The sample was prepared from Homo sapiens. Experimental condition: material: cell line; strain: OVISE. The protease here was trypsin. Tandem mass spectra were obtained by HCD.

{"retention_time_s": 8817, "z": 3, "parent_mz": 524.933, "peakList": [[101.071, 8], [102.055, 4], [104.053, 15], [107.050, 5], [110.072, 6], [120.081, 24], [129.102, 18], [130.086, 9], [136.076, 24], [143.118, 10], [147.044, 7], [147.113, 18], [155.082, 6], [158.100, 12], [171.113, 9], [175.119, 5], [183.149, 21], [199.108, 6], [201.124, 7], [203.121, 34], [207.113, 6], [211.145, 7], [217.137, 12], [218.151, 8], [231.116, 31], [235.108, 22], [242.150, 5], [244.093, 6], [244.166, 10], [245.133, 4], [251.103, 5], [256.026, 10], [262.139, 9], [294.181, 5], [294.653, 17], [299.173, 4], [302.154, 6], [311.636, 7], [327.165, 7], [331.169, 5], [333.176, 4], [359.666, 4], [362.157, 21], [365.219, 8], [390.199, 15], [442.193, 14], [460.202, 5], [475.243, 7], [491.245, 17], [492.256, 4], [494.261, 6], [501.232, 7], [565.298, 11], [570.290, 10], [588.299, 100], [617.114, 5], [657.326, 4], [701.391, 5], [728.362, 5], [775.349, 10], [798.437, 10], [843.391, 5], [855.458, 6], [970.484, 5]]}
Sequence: MVMIQDGPLPTGADK
ID confidence: 0.99
Also possible: -
Matched intensity: 65% | Neutral mass: 1571.777 Da
Matched peaks: immonium Q 101.07, immonium M 104.05, y1-H2O 129.10, y1-NH3 130.09, y1 147.11, int GP 155.08, int PT-CO 171.11, int PL-CO 183.15, int PT 199.11, a2 203.12, int PL 211.15, int MI-CO 217.14, b2 231.12, int IQ 242.15, int QD 244.09, int MI 245.13, y2 262.14, y6++ 294.65, int PTGA 327.17, y3 333.18, b3 362.16, int GPLP 365.22, y4 390.20, int PTGAD 442.19, b4 475.24, y5 491.25, y6-H2O 570.29, y6 588.30, b7 775.35, y8 798.44, y9 855.46, y10 970.48